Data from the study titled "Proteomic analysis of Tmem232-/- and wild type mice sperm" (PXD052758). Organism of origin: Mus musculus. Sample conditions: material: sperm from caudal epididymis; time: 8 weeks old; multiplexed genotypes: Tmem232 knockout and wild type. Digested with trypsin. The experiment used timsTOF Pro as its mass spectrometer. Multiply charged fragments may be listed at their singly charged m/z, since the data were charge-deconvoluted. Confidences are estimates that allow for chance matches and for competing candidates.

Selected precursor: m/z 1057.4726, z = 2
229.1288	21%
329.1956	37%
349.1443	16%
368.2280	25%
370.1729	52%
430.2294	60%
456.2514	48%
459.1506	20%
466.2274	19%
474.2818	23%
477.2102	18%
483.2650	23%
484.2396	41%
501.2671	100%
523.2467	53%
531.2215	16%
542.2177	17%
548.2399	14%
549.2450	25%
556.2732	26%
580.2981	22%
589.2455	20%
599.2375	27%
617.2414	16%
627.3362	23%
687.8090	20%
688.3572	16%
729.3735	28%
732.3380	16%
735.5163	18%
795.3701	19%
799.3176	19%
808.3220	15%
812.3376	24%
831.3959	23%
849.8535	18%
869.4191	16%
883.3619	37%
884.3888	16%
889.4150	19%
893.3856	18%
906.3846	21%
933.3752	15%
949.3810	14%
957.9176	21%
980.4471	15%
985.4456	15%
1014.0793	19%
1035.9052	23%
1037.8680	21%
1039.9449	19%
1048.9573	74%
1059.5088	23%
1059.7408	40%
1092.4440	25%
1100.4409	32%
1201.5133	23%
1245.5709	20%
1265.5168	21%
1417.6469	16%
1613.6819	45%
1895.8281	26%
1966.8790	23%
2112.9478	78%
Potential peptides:
1. ISQTAPEWTAQAMEAQMAQ and a sodium ion in place of a proton (+21.982 Da), position not fixed by the fragments, 40%
2. anything else, 60%
Neutral mass: 2112.931 Da
Ion assignments:
430.2294	b4+
477.2102	y4+
483.2650	b5-H2O+
484.2396	b5-NH3+
501.2671	b5+
531.2215	y5-NH3+
548.2399	y5+
580.2981	b6-H2O+
1048.9573	precursor-NH3++
1100.4409	y10+
1201.5133	y11+
1613.6819	y14+
1895.8281	y17-H2O+